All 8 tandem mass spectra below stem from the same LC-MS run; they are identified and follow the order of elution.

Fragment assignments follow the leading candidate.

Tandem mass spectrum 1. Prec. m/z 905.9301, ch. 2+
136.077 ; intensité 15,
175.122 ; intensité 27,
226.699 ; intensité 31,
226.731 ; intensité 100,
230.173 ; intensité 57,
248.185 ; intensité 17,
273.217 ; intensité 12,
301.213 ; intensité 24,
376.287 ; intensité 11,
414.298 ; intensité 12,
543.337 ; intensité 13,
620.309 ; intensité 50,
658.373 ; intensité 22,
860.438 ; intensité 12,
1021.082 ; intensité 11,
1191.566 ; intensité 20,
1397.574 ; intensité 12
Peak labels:
175.122: y1
620.309: y4
1397.574: y11
301.213: b1
414.298: b2
658.373: b4
1191.566: b9
273.217: a1
230.173: cleaved tag
Ranking:
#1 [TMT6plex]-ALEDTEGMDWC[Carbamidomethyl]VR - 0.99

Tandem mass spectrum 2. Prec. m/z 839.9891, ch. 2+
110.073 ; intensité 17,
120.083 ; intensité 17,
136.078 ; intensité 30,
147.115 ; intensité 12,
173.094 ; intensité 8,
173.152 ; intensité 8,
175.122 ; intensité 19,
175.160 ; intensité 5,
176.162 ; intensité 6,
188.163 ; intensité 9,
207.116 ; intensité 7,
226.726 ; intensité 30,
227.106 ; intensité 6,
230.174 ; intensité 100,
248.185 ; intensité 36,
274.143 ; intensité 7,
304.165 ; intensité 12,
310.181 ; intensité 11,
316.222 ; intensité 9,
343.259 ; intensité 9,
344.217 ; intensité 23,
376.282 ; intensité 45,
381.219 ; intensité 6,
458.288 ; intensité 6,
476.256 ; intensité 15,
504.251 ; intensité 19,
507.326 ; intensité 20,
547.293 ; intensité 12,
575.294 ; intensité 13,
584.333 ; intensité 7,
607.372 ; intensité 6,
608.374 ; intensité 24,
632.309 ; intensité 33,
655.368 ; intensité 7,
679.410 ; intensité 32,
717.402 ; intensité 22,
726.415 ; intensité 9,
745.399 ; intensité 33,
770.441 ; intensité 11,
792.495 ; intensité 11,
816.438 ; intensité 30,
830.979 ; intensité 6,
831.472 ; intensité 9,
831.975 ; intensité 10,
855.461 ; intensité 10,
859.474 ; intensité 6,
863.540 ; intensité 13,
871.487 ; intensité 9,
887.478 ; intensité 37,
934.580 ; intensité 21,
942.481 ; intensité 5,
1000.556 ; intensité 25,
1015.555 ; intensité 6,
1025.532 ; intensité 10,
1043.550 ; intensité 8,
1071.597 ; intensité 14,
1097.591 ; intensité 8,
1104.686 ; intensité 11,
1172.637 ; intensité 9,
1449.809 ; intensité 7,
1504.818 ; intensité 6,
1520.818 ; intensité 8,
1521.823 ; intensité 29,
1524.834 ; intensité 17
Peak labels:
376.282: y1
507.326: y2
608.374: y3
679.410: y4
792.495: y5
863.540: y6
934.580: y7
1104.686: y9
344.217: b1
504.251: b2
575.294: b3
632.309: b4
745.399: b5
816.438: b6
887.478: b7
1000.556: b8
1071.597: b9
1172.637: b10
316.222: a1
476.256: a2
547.293: a3
717.402: a5
859.474: a7
830.979: p-H2O++
831.472: p-NH3++
173.094: int. AT
230.174: cleaved tag
831.975: p-NH3++ isotope
Ranking:
#1 [TMT6plex]-NC[Carbamidomethyl]AGIAAIATMK[TMT6plex] - 0.99

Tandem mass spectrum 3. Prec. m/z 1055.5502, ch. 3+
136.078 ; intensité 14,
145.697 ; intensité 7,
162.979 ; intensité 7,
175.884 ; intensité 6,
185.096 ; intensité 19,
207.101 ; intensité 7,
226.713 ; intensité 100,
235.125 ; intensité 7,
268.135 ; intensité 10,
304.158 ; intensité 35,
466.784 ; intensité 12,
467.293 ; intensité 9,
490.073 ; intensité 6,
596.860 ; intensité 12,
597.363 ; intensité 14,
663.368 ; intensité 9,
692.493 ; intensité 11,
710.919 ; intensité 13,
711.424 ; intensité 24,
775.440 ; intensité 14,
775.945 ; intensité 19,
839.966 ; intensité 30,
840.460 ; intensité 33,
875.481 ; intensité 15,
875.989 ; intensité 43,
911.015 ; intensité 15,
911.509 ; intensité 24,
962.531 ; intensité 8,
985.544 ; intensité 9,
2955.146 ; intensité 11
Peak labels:
207.101: y2
304.158: y3
466.784: b4++
596.860: b6++
710.919: b8++
775.440: b9++
839.966: b10++
875.481: b11++
136.078: immonium Y
467.293: b4++ isotope
597.363: b6++ isotope
775.945: b9++ isotope
840.460: b10++ isotope
Ranking:
#1 [TMT6plex]-K[TMT6plex]TEDLFLDEEAATTETSGLTSYPST - 0.90

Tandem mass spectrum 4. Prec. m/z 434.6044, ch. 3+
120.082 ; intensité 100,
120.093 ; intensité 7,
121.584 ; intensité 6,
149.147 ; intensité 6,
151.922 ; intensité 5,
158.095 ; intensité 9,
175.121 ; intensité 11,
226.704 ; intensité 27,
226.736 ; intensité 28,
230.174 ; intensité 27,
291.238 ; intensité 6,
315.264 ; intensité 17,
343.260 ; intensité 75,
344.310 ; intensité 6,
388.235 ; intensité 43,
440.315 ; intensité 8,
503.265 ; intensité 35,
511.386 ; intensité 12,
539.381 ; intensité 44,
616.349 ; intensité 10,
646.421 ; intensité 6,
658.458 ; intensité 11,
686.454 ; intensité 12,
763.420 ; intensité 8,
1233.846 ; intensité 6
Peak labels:
175.121: y1
388.235: y4
503.265: y5
616.349: y6
763.420: y7
343.260: b1
440.315: b2
539.381: b3
686.454: b4
158.095: y1-NH3
315.264: a1
511.386: a3
658.458: a4
120.082: immonium F
230.174: cleaved tag
Ranking:
#1 [TMT6plex]-IPVFLDGGVR - 0.99

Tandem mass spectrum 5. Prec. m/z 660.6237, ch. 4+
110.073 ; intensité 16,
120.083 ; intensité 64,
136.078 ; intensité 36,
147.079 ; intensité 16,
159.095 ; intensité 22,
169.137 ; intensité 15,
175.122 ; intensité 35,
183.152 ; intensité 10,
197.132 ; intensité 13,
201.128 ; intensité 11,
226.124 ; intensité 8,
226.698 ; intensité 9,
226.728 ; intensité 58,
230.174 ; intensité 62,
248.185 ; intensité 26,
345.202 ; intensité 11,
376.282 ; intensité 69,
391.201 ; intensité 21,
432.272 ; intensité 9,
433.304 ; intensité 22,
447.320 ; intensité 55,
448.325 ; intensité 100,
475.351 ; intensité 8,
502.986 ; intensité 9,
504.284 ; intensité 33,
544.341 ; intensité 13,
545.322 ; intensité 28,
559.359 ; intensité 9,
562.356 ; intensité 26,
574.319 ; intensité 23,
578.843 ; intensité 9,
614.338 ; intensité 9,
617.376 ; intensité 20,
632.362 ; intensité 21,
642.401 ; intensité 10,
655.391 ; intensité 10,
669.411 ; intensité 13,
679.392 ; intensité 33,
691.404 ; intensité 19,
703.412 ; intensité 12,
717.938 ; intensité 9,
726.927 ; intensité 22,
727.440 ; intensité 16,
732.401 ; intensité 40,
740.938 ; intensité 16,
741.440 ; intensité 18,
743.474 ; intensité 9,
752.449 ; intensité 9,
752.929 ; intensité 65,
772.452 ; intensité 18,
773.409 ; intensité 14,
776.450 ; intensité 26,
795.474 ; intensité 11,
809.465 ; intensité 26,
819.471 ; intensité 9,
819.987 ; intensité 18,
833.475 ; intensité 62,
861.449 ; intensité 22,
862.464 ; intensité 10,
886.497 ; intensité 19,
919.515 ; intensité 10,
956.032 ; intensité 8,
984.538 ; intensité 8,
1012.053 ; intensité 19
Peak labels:
175.122: y1
391.201: y3
504.284: y4
617.376: y5
732.401: y6
861.449: y7
956.032: y17++
345.202: b1
545.322: b3
632.362: b4
578.843: b9++
691.404: b11++
740.938: b12++
776.450: b13++
833.475: b14++
1012.053: b17++
614.338: b4-H2O
230.174: cleaved tag
741.440: b12++ isotope
862.464: y7 isotope
Ranking:
#1 [TMT6plex]-DLSSPSALRPQVANLEDILSER - 0.99

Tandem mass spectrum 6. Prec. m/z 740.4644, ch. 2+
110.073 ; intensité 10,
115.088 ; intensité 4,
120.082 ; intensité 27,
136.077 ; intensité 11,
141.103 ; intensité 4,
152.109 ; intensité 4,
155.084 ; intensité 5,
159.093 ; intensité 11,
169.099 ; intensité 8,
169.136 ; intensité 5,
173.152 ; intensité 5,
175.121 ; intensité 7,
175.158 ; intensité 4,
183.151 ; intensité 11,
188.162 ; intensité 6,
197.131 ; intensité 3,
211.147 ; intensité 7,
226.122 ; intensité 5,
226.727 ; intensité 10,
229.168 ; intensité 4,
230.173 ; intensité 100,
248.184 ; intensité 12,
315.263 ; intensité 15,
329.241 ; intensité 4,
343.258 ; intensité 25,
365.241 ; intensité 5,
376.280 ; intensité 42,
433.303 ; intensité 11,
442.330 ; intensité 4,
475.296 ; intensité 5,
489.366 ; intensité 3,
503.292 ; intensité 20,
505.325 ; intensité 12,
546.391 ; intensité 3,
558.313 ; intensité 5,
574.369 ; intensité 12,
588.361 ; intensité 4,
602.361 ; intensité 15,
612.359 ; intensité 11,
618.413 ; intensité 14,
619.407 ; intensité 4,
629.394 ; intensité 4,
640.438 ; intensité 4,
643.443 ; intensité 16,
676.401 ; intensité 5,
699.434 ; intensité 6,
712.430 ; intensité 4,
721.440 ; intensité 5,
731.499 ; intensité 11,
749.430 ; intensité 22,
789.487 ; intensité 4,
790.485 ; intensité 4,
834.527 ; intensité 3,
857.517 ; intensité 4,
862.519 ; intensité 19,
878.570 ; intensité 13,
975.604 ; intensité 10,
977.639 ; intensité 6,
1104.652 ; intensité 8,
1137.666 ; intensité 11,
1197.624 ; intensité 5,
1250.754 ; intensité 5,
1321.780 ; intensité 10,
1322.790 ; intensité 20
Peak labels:
376.280: y1
505.325: y2
618.413: y3
731.499: y4
878.570: y5
977.639: y6
1137.666: y7
343.258: b1
503.292: b2
602.361: b3
749.430: b4
862.519: b5
975.604: b6
1104.652: b7
315.263: a1
475.296: a2
574.369: a3
721.440: a4
834.527: a5
120.082: immonium F
230.173: cleaved tag
619.407: y3 isotope
Ranking:
#1 [TMT6plex]-LC[Carbamidomethyl]VFLLEK[TMT6plex] - 0.99

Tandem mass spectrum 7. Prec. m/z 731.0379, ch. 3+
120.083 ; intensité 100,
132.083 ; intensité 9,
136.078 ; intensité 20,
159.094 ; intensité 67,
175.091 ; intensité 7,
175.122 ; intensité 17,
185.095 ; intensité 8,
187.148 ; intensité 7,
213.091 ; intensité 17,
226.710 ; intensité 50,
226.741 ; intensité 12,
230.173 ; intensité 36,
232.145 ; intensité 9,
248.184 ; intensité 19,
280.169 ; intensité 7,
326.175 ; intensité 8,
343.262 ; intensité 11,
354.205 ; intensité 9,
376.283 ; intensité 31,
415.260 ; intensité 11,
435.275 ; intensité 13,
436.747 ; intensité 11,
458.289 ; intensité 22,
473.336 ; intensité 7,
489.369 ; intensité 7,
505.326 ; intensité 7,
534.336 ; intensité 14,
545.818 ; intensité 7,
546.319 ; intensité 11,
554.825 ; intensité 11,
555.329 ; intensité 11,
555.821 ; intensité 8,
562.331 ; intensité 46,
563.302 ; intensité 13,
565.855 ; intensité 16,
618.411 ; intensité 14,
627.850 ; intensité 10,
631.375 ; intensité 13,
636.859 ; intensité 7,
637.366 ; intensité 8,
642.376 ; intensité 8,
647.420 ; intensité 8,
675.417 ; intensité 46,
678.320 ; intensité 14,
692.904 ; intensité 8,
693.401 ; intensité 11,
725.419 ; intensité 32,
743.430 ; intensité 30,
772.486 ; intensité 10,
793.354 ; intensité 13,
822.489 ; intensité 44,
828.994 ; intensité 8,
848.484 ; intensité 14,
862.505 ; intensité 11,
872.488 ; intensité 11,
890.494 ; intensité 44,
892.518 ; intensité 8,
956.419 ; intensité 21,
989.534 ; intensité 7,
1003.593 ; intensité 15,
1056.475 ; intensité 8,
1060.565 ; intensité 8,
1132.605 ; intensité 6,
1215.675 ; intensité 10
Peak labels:
175.122: y1
232.145: y2
678.320: y6
793.354: y7
956.419: y8
415.260: b2
562.331: b3
675.417: b4
822.489: b5
534.336: a3
647.420: a4
120.083: immonium F
136.078: immonium Y
159.094: immonium W
230.173: cleaved tag
Ranking:
#1 [TMT6plex]-ANFIFWQVYDDTTEGR - 0.99

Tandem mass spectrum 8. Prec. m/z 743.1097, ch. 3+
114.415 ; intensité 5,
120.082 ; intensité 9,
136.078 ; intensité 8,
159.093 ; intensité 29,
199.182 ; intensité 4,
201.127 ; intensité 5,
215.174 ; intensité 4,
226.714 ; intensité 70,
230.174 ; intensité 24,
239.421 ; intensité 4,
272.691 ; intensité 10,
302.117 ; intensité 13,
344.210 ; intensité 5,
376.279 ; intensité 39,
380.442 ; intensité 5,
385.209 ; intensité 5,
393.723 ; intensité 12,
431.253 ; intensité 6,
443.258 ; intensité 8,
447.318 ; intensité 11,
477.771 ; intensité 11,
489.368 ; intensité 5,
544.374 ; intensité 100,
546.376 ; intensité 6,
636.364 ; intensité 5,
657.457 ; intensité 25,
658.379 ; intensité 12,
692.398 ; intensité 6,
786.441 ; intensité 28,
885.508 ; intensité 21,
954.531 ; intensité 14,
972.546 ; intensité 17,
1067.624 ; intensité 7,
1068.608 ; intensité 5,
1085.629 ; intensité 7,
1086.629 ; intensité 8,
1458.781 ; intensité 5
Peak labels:
376.279: y1
447.318: y2
544.374: y3
272.691: y3++
657.457: y4
431.253: b2
658.379: b4
786.441: b5
885.508: b6
972.546: b7
1085.629: b8
954.531: b7-H2O
1067.624: b8-H2O
1068.608: b8-NH3
201.127: int. SL
302.117: int. WD
159.093: immonium W
230.174: cleaved tag
1086.629: b8 isotope
Ranking:
#1 [TMT6plex]-NSLNQVSLWDAIIPAK[TMT6plex] - 0.99

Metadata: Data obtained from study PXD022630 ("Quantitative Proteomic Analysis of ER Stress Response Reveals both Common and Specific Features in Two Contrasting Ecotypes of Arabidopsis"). Sample from Arabidopsis thaliana. Whole 9-day-old seedlings treated 12 h with 5 µg/mL tunicamycin or untreated; urea lysis, TCA precipitation, trypsin digestion, TMT labelling, high-pH reverse-phase fractionation, nanoLC-MS/MS on Q Exactive Plus. Sample details: material: whole seedlings. Digestion: trypsin. Frag. method: HCD.